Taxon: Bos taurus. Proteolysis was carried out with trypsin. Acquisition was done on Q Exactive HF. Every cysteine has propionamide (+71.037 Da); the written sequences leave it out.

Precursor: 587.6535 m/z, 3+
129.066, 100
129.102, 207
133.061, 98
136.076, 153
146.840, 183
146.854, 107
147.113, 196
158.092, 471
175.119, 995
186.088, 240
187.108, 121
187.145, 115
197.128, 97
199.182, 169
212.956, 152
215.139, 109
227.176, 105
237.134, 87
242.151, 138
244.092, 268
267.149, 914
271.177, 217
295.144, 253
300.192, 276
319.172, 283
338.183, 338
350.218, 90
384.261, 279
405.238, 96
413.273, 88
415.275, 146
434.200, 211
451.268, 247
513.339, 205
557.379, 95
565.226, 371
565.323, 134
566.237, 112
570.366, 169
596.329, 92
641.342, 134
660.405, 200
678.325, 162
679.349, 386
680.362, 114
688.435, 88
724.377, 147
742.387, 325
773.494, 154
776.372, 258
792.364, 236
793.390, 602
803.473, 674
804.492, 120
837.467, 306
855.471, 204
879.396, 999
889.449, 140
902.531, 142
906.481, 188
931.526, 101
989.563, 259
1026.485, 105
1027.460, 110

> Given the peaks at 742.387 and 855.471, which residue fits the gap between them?
The gap equals 113.084 and corresponds to leucine or isoleucine (L/I), which has a residue mass of 113.084.

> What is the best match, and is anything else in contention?
#1 GAIVHYTILNNNIYR, confident

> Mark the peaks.
b2 = 129.066 | immonium Y = 136.076 | y1-NH3 = 158.092 | y1 = 175.119 | b3 = 242.151 | y2 = 338.183 | int IVH = 350.218 | y3 = 451.268 | b6 = 641.342 | y5 = 679.349 | b7-H2O = 724.377 | b7 = 742.387 | y6-NH3 = 776.372 | y6 = 793.390 | b8-H2O = 837.467 | b8 = 855.471 | y7-NH3 = 889.449 | y7 = 906.481
Probable co-eluting peptide: FFSNLMDSGR/2 at m/z 587.27, with b2 = 295.144 | y3 = 319.172 | y4 = 434.200 | y6 = 678.325 | y7 = 792.364 | y8 = 879.396